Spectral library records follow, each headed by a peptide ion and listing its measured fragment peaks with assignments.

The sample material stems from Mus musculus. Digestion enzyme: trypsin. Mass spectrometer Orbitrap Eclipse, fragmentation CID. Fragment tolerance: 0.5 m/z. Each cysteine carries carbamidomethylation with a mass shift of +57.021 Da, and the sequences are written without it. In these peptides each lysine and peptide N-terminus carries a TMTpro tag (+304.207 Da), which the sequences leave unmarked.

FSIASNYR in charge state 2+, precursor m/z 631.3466
362.4	47	y6(2+)
424.4	54	a1
452.2	288	y3
453.0	52	y3 M+1
521.8	37	?
539.3	201	y4 or b2
544.4	49	?
565.3	47	?
599.5	156	?
610.3	218	y5
614.0	50	?
616.4	69	?
620.2	38	?
622.7	620	p-H2O(2+)
652.5	130	b3
723.6	297	b4 or y6
793.4	53	y7-NH3
810.5	542	y7
811.6	38	y7 M+1
868.0	107	?
868.9	86	?
906.5	69	b6-H2O
924.6	189	b6
957.5	88	?
1029.5	134	?
1032.5	144	?
1083.5	75	?
1087.6	159	b7
1088.5	50	b7 M+1
1100.6	987	?
1101.6	886	?
1102.6	94	?
1103.5	41	?
1104.5	199	?
1105.6	718	?
1106.5	999	?
1107.4	396	?
1129.3	50	?
1130.6	48	?
1135.6	63	?
Probability: 99%

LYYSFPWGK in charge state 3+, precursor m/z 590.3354
284.1	58	?
346.6	46	?
347.3	27	?
395.8	84	?
396.3	999	y4(2+)
407.2	33	?
451.4	162	y1
469.8	59	y5(2+)
480.8	177	b5-H2O(2+)
489.8	28	b5(2+)
502.2	101	?
508.4	235	y2
538.4	145	b6(2+)
539.2	55	?
539.8	30	?
548.4	117	?
551.3	49	?
551.9	52	?
552.4	49	?
564.3	358	?
578.3	44	?
581.4	57	b2
615.9	44	?
617.2	30	?
631.2	59	?
659.7	206	b8(2+)
667.5	48	y8-H2O(2+)
668.6	26	?
694.4	104	y3
791.5	197	y4
792.4	37	y4 M+1
804.5	32	?
813.5	85	b4-H2O
831.4	84	b4
832.5	30	b4 M+1
960.6	32	b5-H2O
977.4	32	?
978.6	585	b5
979.5	71	b5 M+1
1077.5	26	?
Probability: 99%